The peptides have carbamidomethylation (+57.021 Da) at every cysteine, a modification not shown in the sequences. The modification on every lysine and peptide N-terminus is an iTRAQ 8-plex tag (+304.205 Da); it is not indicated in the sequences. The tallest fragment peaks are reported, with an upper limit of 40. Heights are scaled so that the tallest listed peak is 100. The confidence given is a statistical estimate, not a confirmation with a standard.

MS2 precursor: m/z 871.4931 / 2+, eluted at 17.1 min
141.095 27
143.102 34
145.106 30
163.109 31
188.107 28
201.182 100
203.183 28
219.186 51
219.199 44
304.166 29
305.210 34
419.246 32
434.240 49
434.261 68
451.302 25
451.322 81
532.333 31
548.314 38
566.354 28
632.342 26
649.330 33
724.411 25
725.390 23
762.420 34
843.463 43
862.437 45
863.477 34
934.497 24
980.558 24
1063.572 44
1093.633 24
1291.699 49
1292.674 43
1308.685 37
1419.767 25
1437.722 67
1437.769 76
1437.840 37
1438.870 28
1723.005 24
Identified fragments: 451.322 is y1 +K, 566.354 is y2 +D, 980.558 is y6, 1093.633 is y7 +L, 434.261 is b1 +E, 762.420 is b4 +NTL, 863.477 is b5 +T, 934.497 is b6 +A, 1063.572 is b7 +E, 1291.699 is y9-NH3
Ranked matches:
* ENTLTAEIDK: secure
PTMs: only the fixed ones
Chemical formula: C61[13C]14H128N18[15N]2O26
Theoretical neutral mass: 1740.9719 Da
Error: -0.1 ppm
Backbone bonds with an ion: 8 of 9
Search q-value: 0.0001
Protein match: SMC hinge domain-containing protein (Ahy_A07g031603, A0A445C4G7)
Protein's organism: Arachis hypogaea
Observed mass: 1740.972 Da
Stretches of unproven order: N2-T3

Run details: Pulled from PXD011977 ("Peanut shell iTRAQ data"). The sample was sourced from Arachis hypogaea. The sample: run type: fraction series; material: shell; extract: high-pH reversed-phase peptide fraction; itraq channels: mixed treatment conditions. The proteins underwent trypsin digestion. Recorded on TripleTOF 5600.